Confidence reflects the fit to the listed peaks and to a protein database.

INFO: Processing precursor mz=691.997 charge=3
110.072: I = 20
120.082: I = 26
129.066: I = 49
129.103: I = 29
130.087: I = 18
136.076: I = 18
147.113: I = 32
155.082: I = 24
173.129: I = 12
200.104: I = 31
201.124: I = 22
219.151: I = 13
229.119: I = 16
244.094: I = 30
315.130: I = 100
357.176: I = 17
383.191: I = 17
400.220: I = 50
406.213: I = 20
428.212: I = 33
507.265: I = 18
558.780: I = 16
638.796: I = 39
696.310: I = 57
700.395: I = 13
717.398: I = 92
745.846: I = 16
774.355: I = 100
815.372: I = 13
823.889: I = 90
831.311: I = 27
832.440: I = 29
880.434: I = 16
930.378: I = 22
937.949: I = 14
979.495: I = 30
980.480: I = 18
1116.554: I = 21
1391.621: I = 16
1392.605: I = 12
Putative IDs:
  AGADIVGVN[Deamidated]C[Carbamidomethyl]HFDPLTC[Carbamidomethyl]VK: 99%
Modified residues: deamidation on N9, carbamidomethylation on C10 and carbamidomethylation on C17
Source protein: Betaine--homocysteine S-methyltransferase 1 (bhmt, Q32LQ4)
Protein positions: 203-221
Organism: Danio rerio
Precursor neutral mass: 2072.969 Da
Explained peaks:
110.072  immonium H
120.082  immonium F
129.066  b2
129.103  y1-H2O
130.087  y1-NH3
147.113  y1
200.104  b3
201.124  internal DI-CO
229.119  internal DI
244.094  internal GAD
315.130  b4
357.176  internal GADI
400.220  a5
406.213  y3
428.212  b5
507.265  y4
558.780  y9(2+)
638.796  y10(2+)
696.310  y11(2+)
717.398  y6
745.846  y12(2+)
774.355  y13(2+)
815.372  y14-NH3(2+)
823.889  y14(2+)
880.434  y15(2+)
937.949  y16(2+)
979.495  y8
1116.554  y9
1391.621  y11

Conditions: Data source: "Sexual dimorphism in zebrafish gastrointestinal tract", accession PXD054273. Derived from Danio rerio. Sample details: material: gastrointestinal tract. enzyme=trypsin. Acquisition details: instrument Q Exactive HF, fragmentation HCD.